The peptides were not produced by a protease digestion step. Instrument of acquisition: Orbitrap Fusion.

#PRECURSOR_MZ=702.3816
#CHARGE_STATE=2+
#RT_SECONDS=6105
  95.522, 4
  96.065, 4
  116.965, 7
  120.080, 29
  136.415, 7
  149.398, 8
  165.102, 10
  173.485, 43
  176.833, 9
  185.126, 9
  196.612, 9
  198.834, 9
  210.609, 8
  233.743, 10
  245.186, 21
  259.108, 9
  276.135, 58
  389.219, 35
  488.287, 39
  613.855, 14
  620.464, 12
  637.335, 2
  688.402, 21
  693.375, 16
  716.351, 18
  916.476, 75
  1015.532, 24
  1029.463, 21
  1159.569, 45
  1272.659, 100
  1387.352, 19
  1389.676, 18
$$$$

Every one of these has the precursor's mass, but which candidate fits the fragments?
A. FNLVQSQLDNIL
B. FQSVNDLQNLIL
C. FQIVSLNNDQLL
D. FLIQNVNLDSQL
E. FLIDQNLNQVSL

Candidate C: FQIVSLNNDQLL.

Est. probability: 0.99
Fragment annotation:
mz,ion
120.080,imm(F)
245.186,y2
259.108,b2-NH3
276.135,b2
389.219,b3
488.287,b4
688.402,b6
693.375,prec-H2O²⁺
716.351,y6
916.476,b8
1015.532,y9
1159.569,b10
1272.659,b11